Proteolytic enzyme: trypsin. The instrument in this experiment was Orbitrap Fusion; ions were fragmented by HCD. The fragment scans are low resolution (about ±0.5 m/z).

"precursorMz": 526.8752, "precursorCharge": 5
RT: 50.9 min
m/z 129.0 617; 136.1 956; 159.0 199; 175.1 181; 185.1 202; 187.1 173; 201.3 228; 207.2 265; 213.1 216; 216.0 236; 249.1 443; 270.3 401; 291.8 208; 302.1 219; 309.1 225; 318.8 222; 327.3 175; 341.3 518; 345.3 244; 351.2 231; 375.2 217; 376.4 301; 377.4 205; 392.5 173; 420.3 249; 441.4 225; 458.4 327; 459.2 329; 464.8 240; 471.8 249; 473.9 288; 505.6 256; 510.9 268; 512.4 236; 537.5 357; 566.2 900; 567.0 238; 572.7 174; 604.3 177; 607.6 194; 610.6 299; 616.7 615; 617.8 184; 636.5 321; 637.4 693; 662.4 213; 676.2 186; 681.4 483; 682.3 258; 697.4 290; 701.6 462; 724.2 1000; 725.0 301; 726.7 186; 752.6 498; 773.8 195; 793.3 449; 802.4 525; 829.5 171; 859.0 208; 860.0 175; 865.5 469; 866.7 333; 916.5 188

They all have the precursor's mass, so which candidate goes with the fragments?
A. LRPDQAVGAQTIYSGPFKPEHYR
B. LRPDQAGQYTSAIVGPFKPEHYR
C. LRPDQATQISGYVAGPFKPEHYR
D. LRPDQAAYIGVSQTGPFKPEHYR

Choose D, LRPDQAAYIGVSQTGPFKPEHYR. b and y ions matched: 16 for A, 17 for B, 17 for C and 24 for D.

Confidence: firm
Peaks accounted for:
ion	m/z
y1	175.1
y4	604.3
y5	701.6
y6	829.5
y8 2+	537.5
y9 2+	566.2
y10 2+	616.7
y12 2+	724.2
y13 2+	773.8
y14 2+	802.4
b2	270.3
b5	610.6
b6	681.4
b6 2+	341.3
b7	752.6
b12 2+	636.5
b8 2+ or y3-NH3	458.4
Y immonium	136.1
b6 13C	682.3